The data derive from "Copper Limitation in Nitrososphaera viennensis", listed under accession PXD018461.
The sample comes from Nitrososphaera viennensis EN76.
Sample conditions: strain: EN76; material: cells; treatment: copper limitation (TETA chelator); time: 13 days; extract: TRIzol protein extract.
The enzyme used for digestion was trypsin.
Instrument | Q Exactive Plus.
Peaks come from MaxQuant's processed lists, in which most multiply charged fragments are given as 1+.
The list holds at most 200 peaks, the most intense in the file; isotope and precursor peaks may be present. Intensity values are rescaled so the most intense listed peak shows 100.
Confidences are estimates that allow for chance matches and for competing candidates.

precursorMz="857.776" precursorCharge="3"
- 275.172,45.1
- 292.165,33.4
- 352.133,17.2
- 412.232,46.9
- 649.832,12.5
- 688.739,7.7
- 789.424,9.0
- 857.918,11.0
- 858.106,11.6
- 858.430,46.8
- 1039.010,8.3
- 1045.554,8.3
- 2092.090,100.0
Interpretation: MGYKPIQNLSGHSLQQYTIHAGK
Confidence in the match: 90%
Bonds covered: 6 of 22; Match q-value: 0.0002; Source protein: Methionine aminopeptidase (map, A0A060HI78); Position in protein: 142-164; Protein's organism: Nitrososphaera viennensis; Order taken from the database: M1-Y3, P5-L9, S10-Q16, Y17-I19, A21-K23
Peaks accounted for: 275.172: y3; 292.165: internal-YK; 352.133: b3; 412.232: y4; 789.424: y7; 1045.554: b9; 2092.090: y19